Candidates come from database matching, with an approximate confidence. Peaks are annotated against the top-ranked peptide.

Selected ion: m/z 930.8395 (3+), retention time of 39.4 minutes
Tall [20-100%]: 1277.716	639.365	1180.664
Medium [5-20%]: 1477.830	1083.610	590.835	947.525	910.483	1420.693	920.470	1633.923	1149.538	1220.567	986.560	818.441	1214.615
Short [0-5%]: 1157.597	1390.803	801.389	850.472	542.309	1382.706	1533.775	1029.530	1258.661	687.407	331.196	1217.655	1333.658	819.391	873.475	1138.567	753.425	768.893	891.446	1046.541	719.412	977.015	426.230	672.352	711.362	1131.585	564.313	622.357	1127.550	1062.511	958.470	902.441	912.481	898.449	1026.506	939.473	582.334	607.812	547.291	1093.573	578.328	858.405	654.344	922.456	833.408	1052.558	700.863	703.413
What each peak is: 331.196 is y3; 542.309 is y10 2+; 590.835 is y11 2+; 622.357 is internal PPLADK; 639.365 is y12 2+; 654.344 is b7-H2O; 672.352 is b7; 687.407 is y6; 801.389 is b8-H2O; 819.391 is b8; 873.475 is y8; 898.449 is b9-H2O; 986.560 is y9; 1029.530 is b10; 1083.610 is y10; 1157.597 is b11; 1180.664 is y11; 1214.615 is b12; 1217.655 is y23 2+; 1277.716 is y12; 1382.706 is b14-H2O; 1390.803 is y13; 1477.830 is y14; 1633.923 is y16
Hits:
- AALTSLDM[+15.9949]PLQGVSLPPPLADKVEPSK	0.99
Monoisotopic mass: 2789.4885 Da
Intensity explained: 68%
Observed mass: 2789.497 Da
Order not fixed by the main ion series: A1-T4, S5-D7, P9-L10, A20-D21, K22-E24, P25-K27

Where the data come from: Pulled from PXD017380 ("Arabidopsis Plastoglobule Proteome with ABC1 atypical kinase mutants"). The sample was obtained from Arabidopsis thaliana. The sample: strain: Col-0; time: 2.5 weeks growth; medium: soil, 16 hour photoperiod. Digest: trypsin. Note that the instrument was Q Exactive.